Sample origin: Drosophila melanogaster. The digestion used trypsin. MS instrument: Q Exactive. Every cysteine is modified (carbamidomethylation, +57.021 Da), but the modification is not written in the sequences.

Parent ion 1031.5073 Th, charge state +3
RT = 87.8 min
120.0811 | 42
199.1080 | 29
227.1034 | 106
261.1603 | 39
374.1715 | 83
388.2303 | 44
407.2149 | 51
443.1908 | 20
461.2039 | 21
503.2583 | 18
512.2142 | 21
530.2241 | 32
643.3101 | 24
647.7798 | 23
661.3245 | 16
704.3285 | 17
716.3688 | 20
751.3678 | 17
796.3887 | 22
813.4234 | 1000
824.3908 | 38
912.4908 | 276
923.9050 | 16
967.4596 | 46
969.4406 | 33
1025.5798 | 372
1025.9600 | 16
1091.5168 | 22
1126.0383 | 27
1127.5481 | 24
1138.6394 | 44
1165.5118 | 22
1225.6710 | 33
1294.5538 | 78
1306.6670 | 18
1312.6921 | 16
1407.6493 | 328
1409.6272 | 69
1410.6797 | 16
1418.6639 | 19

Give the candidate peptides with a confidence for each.
VEEFRYPEDEIPEFSSILVPNVDNVR, probability 0.99

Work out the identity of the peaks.
388.2303 y3, 503.2583 y4, 716.3688 y6, 813.4234 y7, 407.2149 y7²⁺, 912.4908 y8, 1025.5798 y9, 1138.6394 y10, 1225.6710 y11, 661.3245 b5, 824.3908 b6, 1165.5118 b9, 1294.5538 b10, 647.7798 b10²⁺, 1407.6493 b11, 704.3285 b11²⁺, 796.3887 y7-NH3, 643.3101 b5-H2O, 969.4406 b16-NH3²⁺, 1025.9600 b17-NH3²⁺, 199.1080 PE-CO internal, 227.1034 PE internal, 374.1715 PEF internal, 443.1908 NVDN internal, 461.2039 PEFS internal, 120.0811 Imm-F

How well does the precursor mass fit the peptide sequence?
Calculation gives m/z 1031.5119, hence an error of -4.5 ppm.

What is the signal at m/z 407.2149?
m/z: 407.2149 | Ion: y7²⁺ | Description: the last 7 residues (PNVDNVR), charge 2+

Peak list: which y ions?
y3, y4, y6, y7, y8, y9, y10 and y11.